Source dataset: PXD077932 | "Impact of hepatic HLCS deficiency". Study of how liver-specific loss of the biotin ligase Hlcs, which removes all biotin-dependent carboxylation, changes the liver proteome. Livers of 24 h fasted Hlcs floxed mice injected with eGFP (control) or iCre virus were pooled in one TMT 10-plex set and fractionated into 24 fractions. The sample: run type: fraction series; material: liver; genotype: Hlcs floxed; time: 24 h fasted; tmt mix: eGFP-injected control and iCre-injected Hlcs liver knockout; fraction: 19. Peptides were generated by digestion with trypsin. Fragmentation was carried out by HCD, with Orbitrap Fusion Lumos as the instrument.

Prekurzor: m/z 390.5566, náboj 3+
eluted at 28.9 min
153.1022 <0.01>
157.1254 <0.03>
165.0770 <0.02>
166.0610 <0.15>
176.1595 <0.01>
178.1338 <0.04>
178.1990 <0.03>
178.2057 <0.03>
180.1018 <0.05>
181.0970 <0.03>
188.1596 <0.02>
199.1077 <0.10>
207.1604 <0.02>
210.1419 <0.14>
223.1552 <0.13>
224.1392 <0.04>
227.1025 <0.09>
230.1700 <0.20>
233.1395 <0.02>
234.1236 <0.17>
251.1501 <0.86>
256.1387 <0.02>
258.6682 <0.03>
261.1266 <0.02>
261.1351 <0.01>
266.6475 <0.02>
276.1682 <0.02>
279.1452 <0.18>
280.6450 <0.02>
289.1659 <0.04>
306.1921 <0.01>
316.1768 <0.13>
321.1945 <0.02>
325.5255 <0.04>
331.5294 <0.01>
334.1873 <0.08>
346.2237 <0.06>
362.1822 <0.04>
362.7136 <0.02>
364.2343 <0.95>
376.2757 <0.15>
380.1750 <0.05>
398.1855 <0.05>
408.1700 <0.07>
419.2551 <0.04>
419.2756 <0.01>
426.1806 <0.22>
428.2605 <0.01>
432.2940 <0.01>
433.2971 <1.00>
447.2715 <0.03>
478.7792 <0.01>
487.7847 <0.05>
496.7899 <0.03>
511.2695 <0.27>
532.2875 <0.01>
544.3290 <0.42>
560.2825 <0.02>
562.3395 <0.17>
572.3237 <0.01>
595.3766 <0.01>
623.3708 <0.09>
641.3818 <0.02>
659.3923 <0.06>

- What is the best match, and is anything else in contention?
  LHLM[Oxidation]PEGK[TMT6plex]
P(correct): 99%
Alternatives: n/a

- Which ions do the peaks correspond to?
  int(PE-CO) at 199.1077; a2 at 223.1552; int(PE) at 227.1025; intact tag at 230.1700; b2-H2O at 233.1395; b2 at 251.1501; b4++ at 256.1387; int(LM[Oxidation]) at 261.1266; y4-H2O++ at 321.1945; b3-H2O at 346.2237; b3 at 364.2343; y1 at 376.2757; int(HLM[Oxidation]) at 398.1855; y2 at 433.2971; b4-CH4SO at 447.2715; b4 at 511.2695; y3-H2O at 544.3290; y3 at 562.3395; y4-H2O at 641.3818; y4 at 659.3923

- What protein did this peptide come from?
  Serine hydrolase BPHL (Bphl, Q8R164), residues 264 to 271.